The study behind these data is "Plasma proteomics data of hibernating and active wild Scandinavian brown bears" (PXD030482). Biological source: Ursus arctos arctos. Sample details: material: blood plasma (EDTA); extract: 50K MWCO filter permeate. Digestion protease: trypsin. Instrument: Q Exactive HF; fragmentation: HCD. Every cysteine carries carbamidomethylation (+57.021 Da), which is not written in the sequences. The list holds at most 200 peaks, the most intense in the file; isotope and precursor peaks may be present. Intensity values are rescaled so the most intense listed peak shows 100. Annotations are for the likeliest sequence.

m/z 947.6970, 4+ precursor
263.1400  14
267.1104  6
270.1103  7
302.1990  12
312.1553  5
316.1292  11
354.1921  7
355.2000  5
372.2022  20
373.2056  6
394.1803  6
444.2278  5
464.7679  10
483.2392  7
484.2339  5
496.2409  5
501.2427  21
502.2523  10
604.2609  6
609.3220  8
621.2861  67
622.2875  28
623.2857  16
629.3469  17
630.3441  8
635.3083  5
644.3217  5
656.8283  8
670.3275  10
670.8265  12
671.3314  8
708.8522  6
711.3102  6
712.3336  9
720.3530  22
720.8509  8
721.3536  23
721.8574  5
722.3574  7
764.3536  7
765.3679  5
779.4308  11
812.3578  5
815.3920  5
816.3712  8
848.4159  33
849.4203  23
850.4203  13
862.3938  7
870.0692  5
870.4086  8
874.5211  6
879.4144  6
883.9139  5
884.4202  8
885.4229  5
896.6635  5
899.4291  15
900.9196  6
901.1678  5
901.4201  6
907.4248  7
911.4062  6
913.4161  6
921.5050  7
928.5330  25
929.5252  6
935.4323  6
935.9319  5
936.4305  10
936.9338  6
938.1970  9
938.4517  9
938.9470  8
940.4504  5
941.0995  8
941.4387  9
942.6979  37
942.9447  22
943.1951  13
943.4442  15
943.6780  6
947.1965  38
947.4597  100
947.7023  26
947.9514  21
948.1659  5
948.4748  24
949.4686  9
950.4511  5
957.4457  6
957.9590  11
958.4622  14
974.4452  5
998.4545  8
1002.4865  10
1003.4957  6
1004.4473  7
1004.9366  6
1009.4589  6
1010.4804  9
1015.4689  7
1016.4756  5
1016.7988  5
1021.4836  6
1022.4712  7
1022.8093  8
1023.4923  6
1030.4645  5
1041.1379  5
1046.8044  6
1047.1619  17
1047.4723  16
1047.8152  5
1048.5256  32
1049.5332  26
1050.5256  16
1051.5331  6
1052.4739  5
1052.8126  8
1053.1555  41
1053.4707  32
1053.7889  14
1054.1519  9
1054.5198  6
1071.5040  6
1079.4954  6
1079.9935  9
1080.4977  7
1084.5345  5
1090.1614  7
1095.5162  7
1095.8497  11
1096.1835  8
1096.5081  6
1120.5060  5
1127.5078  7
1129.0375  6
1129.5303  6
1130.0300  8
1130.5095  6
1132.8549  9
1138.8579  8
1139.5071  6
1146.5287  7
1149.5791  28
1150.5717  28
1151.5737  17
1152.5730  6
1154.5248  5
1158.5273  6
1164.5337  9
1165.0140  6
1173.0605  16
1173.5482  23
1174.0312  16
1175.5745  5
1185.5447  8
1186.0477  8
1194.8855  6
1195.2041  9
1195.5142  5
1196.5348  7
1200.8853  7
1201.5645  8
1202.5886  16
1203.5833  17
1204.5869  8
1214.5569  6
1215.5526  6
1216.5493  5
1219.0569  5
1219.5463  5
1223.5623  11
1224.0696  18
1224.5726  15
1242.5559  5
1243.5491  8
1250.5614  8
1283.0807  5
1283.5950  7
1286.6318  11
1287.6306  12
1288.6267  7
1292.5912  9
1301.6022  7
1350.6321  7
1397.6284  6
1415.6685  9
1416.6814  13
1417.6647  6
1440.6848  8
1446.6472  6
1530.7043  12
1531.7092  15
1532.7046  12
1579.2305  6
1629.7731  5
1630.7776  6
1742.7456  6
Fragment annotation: no ion series assigned
Peptide candidates: no reliable match